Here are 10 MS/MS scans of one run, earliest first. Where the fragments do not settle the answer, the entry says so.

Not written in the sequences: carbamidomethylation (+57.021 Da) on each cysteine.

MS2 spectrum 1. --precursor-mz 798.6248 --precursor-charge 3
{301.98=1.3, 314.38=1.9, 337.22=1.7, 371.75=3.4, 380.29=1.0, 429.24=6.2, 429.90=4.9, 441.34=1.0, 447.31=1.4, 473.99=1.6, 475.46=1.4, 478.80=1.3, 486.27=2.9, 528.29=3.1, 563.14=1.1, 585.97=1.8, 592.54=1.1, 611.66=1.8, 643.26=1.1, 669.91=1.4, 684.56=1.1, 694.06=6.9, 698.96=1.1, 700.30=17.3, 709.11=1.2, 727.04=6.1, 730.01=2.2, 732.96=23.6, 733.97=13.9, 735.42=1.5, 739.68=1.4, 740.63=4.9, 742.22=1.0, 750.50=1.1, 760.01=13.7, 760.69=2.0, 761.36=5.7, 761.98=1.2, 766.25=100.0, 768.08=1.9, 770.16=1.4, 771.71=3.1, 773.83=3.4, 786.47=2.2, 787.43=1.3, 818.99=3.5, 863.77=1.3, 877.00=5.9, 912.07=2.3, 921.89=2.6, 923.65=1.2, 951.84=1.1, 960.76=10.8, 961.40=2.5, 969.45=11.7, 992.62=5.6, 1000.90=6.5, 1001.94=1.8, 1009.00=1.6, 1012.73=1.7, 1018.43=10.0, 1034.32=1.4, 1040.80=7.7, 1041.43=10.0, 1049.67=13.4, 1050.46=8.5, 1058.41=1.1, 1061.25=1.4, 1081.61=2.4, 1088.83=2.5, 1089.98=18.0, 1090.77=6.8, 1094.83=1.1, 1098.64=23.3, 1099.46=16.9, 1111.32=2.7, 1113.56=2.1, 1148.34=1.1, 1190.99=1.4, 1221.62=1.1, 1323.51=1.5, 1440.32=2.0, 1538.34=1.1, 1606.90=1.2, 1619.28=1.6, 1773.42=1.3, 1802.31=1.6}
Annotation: y8-H3PO4^2 at 429.90 | y18-H3PO4^3 at 700.30 | y18^3 or y19-H3PO4^3 at 732.96 | y13-H3PO4^2 at 761.36 | precursor-H3PO4^3 at 766.25 | y14-H3PO4^2 at 818.99 | y16-H3PO4^2 at 912.07 | y16^2 at 960.76 | y18-H3PO4^2 at 1049.67 | y18^2 at 1098.64
Putative IDs:
* VVCDADDS(ph)DS(ph)DVVS(ph)DKSGKR, moderate, 80%
* VVCDADDS(ph)DS(ph)DVVSDKS(ph)GKR, very weak, 15%
The doubt is over which residue is modified.

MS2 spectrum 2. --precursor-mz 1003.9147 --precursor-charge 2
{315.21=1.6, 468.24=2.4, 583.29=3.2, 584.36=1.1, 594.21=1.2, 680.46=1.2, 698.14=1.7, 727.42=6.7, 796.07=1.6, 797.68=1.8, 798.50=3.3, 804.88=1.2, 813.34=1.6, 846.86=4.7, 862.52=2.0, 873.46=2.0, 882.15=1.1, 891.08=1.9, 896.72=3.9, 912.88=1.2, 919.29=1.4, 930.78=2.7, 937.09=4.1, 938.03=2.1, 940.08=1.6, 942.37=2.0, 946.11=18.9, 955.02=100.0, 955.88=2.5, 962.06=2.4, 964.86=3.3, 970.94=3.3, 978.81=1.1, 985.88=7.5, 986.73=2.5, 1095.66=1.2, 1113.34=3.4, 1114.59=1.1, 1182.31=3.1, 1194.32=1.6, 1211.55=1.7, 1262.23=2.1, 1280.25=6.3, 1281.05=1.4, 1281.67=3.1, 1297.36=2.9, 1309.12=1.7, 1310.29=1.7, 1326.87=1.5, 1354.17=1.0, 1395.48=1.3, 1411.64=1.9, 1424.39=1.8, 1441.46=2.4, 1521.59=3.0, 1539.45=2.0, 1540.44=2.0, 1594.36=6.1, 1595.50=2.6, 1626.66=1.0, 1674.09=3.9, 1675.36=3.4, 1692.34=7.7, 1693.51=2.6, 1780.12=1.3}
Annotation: y4 at 468.24 | y5 at 583.29 | b7 at 727.42 | y15^2 at 846.86 | y8 at 942.37 | precursor-H3PO4^2 at 955.02 | y10 at 1113.34 | y11-H3PO4 at 1182.31 | b12-H3PO4 at 1211.55 | y11-H2O at 1262.23 | y11 at 1280.25 | y11 13C at 1281.05 | y12-H3PO4 at 1297.36 | b14-H3PO4 at 1441.46 | b14-H2O at 1521.59
Putative IDs:
* KSVPTVDS(ph)GNEDDDSSFK, very strong, 99%

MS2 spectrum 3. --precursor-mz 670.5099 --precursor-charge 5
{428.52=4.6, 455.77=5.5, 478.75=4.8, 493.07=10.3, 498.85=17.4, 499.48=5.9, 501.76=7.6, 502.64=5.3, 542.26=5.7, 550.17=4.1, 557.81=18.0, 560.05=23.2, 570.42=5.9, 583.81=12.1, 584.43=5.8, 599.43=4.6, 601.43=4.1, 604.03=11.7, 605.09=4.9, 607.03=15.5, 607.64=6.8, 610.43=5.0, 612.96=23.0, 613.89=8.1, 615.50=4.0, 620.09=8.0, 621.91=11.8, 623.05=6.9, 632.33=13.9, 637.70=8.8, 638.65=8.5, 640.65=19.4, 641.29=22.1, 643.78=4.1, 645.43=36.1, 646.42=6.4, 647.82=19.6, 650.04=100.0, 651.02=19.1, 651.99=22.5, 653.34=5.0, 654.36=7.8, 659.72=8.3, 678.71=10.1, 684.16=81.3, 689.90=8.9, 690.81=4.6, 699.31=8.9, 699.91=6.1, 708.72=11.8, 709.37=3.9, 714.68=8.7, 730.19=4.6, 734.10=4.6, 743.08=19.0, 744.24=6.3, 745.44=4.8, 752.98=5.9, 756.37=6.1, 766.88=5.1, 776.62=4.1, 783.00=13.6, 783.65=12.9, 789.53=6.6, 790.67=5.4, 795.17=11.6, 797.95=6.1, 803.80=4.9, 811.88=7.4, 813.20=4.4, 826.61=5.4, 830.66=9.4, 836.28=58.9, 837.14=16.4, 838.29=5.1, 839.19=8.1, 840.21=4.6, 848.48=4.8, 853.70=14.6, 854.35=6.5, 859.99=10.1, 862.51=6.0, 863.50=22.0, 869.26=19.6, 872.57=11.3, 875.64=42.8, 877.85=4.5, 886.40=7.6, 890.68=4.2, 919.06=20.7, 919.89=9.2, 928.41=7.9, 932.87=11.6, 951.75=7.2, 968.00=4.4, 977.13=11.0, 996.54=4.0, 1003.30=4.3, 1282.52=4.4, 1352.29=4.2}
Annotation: y10^2 at 498.85 | y16^3 at 557.81 | y20^3 at 684.16 | y13^2 at 699.31 | y23^3 at 783.00 | y16^2 or b24^3 at 836.28 | b25^3 at 869.26 | b18^2 at 932.87 | y19^2 at 977.13 | y10 at 996.54
Putative IDs:
* SDNEETLGRPAQPPNAGESPHS(ph)PGVEDAPIAK with an M+1 precursor, weak, 45%
* SDNEETLGRPAQPPNAGES(ph)PHSPGVEDAPIAK with an M+1 precursor, very weak, 30%
The doubt is over which residue is modified.

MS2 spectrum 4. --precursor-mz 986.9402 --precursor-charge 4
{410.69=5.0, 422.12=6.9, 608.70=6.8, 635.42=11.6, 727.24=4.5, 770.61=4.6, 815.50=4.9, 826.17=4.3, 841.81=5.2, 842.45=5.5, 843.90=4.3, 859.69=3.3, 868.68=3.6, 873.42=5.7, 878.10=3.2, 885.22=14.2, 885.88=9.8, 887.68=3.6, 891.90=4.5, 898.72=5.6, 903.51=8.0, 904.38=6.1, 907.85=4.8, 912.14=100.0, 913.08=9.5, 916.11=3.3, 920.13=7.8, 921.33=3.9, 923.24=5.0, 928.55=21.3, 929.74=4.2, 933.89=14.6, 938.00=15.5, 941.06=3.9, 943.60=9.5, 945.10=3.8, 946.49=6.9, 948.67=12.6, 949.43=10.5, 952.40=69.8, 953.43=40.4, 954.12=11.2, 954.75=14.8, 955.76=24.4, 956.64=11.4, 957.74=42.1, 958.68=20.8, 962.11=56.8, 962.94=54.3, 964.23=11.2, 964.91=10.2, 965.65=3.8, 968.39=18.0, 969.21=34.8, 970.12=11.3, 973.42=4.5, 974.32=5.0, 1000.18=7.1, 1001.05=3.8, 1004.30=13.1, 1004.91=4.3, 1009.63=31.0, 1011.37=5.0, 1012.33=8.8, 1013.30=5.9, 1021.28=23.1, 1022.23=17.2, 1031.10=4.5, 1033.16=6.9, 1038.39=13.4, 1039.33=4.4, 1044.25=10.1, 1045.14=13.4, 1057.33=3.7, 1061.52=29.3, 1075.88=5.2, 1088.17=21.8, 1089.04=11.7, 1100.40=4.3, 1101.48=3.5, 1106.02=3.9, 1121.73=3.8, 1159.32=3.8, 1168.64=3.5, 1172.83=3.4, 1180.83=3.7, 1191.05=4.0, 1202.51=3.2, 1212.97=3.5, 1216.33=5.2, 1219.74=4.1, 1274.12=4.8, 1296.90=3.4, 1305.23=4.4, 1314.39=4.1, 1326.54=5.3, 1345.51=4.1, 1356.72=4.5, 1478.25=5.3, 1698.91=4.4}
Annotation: y8 at 842.45 | b15^2 at 885.88 | y18^2 at 912.14 | b16-H3PO4^2 at 920.13 | b17-H3PO4^2 at 955.76 | precursor-H3PO4^4 at 962.11 | y19^2 at 969.21 | b17^2 or y20^2 at 1004.30 | b18-H3PO4^2 at 1012.33 | y29^3 or y30-H3PO4^3 at 1044.25 | b18^2 at 1061.52 | y21^2 at 1088.17 | b9 at 1100.40 | b9 13C at 1101.48 | b11 at 1326.54
Putative IDs:
* DLDENEVERPEEENAS(ph)ANPPSGIEEEAAENGVAKPK with an M+1 precursor, weak, 55%
* DLDENEVERPEEENASANPPS(ph)GIEEEAAENGVAKPK with an M+1 precursor, very weak, 10%
* DLDENEVERPEEENAS(ph)ANPPSGIEEEAAEN(deam)GVAKPK, very weak, 10%

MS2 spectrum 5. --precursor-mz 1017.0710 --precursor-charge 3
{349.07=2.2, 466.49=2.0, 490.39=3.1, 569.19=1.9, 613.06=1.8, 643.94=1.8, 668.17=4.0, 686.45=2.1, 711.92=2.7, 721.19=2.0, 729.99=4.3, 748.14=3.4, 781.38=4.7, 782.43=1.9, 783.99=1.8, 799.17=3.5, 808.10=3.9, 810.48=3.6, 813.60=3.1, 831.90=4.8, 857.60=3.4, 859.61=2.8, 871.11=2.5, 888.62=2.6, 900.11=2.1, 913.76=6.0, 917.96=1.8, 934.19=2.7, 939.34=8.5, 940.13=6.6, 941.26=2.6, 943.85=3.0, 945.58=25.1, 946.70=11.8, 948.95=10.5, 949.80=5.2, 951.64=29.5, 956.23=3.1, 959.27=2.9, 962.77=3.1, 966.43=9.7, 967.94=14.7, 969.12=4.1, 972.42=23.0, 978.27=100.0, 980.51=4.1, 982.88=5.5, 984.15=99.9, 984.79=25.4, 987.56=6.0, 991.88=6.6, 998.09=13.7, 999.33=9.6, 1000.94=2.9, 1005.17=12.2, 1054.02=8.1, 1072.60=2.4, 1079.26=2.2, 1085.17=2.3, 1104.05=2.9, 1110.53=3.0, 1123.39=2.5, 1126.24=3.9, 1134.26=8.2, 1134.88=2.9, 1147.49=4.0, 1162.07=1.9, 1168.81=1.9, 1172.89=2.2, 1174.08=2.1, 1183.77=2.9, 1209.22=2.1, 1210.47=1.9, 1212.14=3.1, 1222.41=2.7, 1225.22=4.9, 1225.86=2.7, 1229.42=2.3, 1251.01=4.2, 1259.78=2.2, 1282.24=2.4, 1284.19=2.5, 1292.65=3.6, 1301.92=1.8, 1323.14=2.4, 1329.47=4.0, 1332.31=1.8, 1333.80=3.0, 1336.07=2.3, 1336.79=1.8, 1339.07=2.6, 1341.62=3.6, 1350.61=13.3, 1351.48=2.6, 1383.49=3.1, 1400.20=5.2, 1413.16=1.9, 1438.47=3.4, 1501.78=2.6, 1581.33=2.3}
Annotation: y13^2 at 686.45 | y14^2 at 729.99 | y7 at 781.38 | y7 13C at 782.43 | y15^2 at 813.60 | b8 at 939.34 | y18-H3PO4^2 at 948.95 | precursor-H3PO4^3 at 984.15 | y18^2 at 998.09 | b10-H3PO4 at 1123.39 | b20^2 at 1134.26 | b25-H3PO4^2 at 1339.07 | y25-H3PO4^2 at 1350.61
Putative IDs:
* LHNENAEMDS(ph)DSS(ph)SSGTETDLHGSLRV with an M+1 precursor, very weak, 30%
* LHNENAEMDS(ph)DS(ph)SSSGTETDLHGSLRV with an M+1 precursor, very weak, 15%
* LHNENAEMDS(ph)DSSS(ph)SGTETDLHGSLRV with an M+1 precursor, very weak, 15%
* LHNENAEMDSDS(ph)S(ph)SSGTETDLHGSLRV with an M+1 precursor, very weak, 10%
The doubt is over which residue is modified.

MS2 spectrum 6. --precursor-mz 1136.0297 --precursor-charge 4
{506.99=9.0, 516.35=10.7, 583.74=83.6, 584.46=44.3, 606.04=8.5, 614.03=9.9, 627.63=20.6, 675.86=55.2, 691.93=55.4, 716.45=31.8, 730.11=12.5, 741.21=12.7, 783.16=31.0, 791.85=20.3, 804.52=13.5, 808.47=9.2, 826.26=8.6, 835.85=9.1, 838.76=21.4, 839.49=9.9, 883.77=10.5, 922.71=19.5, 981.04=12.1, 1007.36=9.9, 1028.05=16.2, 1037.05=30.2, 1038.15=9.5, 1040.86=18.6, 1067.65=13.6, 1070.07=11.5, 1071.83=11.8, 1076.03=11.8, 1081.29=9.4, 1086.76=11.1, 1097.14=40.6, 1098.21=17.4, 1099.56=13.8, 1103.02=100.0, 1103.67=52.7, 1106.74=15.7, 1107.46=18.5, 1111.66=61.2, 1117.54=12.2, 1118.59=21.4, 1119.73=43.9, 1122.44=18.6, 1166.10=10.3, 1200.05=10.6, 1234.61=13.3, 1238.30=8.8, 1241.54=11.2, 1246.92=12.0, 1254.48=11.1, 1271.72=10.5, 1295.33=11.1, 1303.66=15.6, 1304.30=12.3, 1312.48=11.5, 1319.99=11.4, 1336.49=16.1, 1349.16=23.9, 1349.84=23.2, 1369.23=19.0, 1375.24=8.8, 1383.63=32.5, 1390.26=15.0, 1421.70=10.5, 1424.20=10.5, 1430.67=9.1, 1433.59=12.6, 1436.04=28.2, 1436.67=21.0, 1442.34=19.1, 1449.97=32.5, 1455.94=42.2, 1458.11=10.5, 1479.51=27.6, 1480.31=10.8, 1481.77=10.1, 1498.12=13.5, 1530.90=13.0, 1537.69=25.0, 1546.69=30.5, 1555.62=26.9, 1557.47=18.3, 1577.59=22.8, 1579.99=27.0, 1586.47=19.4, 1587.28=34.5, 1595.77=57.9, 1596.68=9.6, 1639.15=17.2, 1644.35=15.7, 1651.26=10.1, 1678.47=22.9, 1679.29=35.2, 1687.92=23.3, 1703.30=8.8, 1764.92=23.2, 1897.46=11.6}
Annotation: y9^2 at 506.99 | y4 at 516.35 | y11^2 at 583.74 | y13^2 at 675.86 | b11^2 at 691.93 | b13^2 at 791.85 | y19^2 at 1037.05 | precursor-H3PO4^4 at 1111.66 | b21^2 at 1234.61 | b10 at 1254.48 | b23^2 at 1349.16 | b24-H3PO4^2 at 1383.63 | y26^2 at 1436.04 | b27-H3PO4^2 at 1546.69 | y29^2 or y15 at 1579.99 | b27^2 at 1595.77 | b29^2 at 1687.92 | b31^2 at 1764.92
Putative IDs:
* RFEHGSPSY(ph)IQVTSPMSQQVQTQS(ph)PTQPSPGPGQTLQNVR with an M+1 precursor, weak, 40%
* RFEHGS(ph)PSYIQVTSPMSQQVQTQS(ph)PTQPSPGPGQTLQNVR with an M+1 precursor, very weak, 30%
* RFEHGSPS(ph)YIQVTSPMSQQVQTQS(ph)PTQPSPGPGQTLQNVR with an M+1 precursor, very weak, 10%
The doubt is over which residue is modified.

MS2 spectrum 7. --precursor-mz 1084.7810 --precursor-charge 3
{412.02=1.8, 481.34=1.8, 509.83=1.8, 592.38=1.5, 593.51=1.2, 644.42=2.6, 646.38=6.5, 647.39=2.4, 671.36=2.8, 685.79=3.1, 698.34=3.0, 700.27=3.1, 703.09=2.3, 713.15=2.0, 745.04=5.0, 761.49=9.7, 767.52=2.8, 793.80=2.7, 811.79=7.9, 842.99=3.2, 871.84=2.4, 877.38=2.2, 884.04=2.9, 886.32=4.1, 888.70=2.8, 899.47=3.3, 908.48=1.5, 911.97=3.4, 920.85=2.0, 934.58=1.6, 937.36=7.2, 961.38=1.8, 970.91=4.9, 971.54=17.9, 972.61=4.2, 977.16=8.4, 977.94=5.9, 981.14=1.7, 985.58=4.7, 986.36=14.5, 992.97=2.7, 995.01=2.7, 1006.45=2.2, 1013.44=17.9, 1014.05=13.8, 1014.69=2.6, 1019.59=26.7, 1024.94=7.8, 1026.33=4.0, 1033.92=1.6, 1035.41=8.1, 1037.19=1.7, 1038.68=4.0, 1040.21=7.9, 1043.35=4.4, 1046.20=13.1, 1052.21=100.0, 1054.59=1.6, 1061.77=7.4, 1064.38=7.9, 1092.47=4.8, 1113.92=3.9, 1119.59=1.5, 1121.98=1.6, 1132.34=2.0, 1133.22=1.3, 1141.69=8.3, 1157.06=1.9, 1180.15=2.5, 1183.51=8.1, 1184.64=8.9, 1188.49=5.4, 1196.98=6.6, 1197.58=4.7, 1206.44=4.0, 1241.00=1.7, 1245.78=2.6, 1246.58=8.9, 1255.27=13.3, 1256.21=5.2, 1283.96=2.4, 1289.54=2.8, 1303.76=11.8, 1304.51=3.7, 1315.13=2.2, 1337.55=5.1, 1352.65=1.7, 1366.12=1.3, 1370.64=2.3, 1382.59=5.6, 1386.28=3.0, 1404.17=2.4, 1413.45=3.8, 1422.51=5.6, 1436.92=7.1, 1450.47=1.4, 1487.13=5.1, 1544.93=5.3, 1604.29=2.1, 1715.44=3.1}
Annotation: y6 at 646.38 | y6 13C at 647.39 | y7 at 761.49 | b13-H3PO4^2 at 877.38 | y9 at 971.54 | y9 13C at 972.61 | b15-H3PO4^2 at 986.36 | y17^2 at 1006.45 | y18-H3PO4^2 at 1014.05 | b15^2 at 1035.41 | precursor-H3PO4^3 at 1052.21 | b17-H3PO4^2 at 1092.47 | b17^2 at 1141.69 | y11 at 1183.51 | b19-H3PO4^2 at 1197.58 | b19^2 at 1246.58 | b20-H3PO4^2 at 1255.27 | b21-H3PO4^2 at 1303.76 | b10 at 1370.64
Putative IDs:
* RRQFDEES(ph)LES(ph)FS(ph)SMPDPIDPTTVTK, weak, 50%
* RRQFDEES(ph)LES(ph)FSS(ph)MPDPIDPTTVTK, weak, 40%
The doubt is over which residue is modified.

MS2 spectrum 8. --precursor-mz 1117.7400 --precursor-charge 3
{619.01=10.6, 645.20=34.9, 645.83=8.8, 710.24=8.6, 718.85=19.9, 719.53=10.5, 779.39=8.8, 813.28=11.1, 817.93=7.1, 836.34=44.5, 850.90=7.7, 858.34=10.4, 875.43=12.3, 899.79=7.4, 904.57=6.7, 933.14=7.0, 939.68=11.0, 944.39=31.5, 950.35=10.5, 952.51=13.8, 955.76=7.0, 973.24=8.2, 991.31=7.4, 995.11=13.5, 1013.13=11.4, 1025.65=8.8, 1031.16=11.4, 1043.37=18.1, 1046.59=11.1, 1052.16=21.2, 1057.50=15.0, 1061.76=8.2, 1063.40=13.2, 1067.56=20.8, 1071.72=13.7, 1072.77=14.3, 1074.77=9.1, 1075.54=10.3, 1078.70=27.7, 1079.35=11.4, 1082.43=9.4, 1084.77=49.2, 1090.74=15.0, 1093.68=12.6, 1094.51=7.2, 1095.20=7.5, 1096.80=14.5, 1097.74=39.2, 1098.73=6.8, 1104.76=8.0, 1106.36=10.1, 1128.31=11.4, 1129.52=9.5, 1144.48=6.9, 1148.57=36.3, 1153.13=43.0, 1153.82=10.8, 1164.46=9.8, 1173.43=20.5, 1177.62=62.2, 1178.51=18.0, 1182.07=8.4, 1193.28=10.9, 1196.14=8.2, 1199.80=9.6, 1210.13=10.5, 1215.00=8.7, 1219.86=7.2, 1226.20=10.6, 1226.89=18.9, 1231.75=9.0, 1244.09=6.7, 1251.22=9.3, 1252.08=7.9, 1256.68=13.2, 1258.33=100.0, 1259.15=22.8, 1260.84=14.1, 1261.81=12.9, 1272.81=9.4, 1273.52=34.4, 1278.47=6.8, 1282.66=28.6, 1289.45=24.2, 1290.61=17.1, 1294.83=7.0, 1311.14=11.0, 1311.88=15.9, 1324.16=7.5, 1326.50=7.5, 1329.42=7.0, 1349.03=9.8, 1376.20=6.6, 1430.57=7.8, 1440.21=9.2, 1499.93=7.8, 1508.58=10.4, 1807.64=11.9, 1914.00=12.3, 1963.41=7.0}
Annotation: y11^2 at 645.20 | y12^2 at 718.85 | y6 at 779.39 | y7 at 836.34 | y8 at 950.35 | y16^2 at 955.76 | b8-H3PO4 at 973.24 | b17-H3PO4^2 or b16^2 at 1031.16 | a8 at 1043.37 | y9 at 1063.40 | precursor-H3PO4^3 at 1084.77 | b18-H3PO4^2 at 1095.20 | b18^2 at 1144.48 | b20^2 at 1258.33 | y11 at 1289.45 | y11 13C at 1290.61
Putative IDs:
* WTS(ph)DEEDKS(ph)SDDDDEFPELNGPFCAER with an M+1 precursor, very weak, 30%
* WTS(ph)DEEDKSS(ph)DDDDEFPELNGPFCAER with an M+1 precursor, very weak, 30%
* WT(ph)SDEEDKS(ph)SDDDDEFPELNGPFCAER with an M+1 precursor, very weak, 10%
* WT(ph)SDEEDKSS(ph)DDDDEFPELNGPFCAER with an M+1 precursor, very weak, 10%
The doubt is over which residue is modified.

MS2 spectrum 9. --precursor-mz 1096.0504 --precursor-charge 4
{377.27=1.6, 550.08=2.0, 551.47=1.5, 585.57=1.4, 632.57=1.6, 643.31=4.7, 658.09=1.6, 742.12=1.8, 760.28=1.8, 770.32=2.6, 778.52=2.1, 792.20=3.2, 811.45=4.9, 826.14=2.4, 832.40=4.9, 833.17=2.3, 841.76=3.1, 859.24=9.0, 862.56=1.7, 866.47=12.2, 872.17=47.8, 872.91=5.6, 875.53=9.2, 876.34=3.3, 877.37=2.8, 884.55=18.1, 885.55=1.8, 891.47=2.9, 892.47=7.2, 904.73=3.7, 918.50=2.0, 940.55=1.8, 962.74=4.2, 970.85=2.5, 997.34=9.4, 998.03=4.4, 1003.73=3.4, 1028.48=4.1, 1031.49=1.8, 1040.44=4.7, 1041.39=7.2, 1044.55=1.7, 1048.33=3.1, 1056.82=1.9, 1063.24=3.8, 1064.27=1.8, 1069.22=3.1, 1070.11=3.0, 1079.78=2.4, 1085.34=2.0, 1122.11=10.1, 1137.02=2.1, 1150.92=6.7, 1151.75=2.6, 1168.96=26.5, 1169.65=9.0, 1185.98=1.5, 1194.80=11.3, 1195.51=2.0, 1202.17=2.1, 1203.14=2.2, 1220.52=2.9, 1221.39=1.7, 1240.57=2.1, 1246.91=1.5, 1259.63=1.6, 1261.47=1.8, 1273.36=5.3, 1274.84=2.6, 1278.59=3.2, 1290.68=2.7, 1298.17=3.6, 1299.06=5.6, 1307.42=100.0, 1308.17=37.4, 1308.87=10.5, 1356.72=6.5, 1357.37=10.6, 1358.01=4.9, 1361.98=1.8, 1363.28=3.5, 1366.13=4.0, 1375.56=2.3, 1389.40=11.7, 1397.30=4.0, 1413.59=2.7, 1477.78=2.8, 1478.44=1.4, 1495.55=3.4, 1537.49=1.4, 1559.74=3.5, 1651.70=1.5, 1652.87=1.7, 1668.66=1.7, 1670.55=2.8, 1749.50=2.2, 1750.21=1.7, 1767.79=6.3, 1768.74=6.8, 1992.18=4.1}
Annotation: b7 at 778.52 | y24-H2O^3 at 866.47 | b16^2 at 884.55 | y10 at 1122.11 | b22^2 or y22^2 at 1194.80 | y24^2 at 1307.42 | y25^2 at 1357.37 | y12 at 1366.13 | y38^3 at 1389.40
Putative IDs:
* ESSEDTEVPLPNKEIVPESGYSASIDEIN(deam)EADLVRPLLPK, very weak, 35%
* ESSEDTEVPLPN(deam)KEIVPESGYSASIDEINEADLVRPLLPK, very weak, 20%
The doubt is over which residue is modified.

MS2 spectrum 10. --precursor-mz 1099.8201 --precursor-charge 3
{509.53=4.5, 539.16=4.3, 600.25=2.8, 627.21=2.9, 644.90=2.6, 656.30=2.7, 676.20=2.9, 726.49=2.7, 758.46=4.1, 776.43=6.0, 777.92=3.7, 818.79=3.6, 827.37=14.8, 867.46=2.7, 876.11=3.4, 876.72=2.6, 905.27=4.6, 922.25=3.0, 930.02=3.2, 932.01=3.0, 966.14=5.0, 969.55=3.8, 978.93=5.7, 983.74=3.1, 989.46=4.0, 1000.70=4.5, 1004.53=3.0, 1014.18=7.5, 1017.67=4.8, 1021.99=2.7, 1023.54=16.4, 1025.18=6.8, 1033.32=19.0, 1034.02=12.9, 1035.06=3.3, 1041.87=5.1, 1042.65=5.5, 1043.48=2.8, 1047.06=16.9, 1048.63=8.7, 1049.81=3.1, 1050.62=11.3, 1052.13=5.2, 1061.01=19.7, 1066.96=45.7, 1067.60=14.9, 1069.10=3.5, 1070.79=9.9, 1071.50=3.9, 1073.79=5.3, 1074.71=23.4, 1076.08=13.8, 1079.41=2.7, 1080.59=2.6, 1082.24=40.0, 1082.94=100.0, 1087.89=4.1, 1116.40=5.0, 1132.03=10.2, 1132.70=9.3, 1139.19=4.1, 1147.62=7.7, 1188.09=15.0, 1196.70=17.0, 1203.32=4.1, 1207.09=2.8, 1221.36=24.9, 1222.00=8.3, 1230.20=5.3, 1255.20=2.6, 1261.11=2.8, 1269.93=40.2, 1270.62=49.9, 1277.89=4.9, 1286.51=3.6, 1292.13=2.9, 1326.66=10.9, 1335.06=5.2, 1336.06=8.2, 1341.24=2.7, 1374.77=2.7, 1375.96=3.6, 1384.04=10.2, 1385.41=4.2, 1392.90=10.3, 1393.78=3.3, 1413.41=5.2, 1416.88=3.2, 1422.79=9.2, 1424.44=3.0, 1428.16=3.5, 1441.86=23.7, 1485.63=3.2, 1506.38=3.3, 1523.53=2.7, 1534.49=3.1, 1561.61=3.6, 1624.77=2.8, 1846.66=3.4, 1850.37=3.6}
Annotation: b7-H2O at 627.21 | y6 at 776.43 | y13-H3PO4^2 at 777.92 | b9 at 905.27 | y16^2 at 969.55 | b19^2 at 989.46 | y26^3 at 1023.54 | y17^2 at 1034.02 | y27^3 at 1047.06 | precursor-H3PO4^3 at 1066.96 | y28^3 at 1076.08 | y18^2 at 1082.94 | y19^2 at 1132.03 | y20-H3PO4^2 at 1147.62 | y20^2 at 1196.70 | y21-H3PO4^2 or y10-H3PO4 at 1221.36 | y21^2 at 1269.93 | y22^2 at 1326.66 | y23^2 or b25-H2O^2 at 1384.04 | y24-H3PO4^2 or b25^2 at 1392.90 | y24^2 at 1441.86
Putative IDs:
* ASAGQDDIFEVPESVVSDMEEERS(ph)PSHLR with an M+1 precursor, weak, 55%
* ASAGQDDIFEVPESVVSDMEEERSPS(ph)HLR with an M+1 precursor, weak, 40%
The doubt is over which residue is modified.

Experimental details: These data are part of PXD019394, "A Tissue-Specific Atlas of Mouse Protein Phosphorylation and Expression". The sample under study is from Mus musculus. Experimental condition: run type: fraction series; material: testis; extract: phosphopeptides, SCX-IMAC enrichment; fraction: 10. Enzyme used for proteolysis: trypsin. These are CID spectra acquired on LTQ Orbitrap. Fragments were measured at unit resolution, so match them within 0.5 m/z.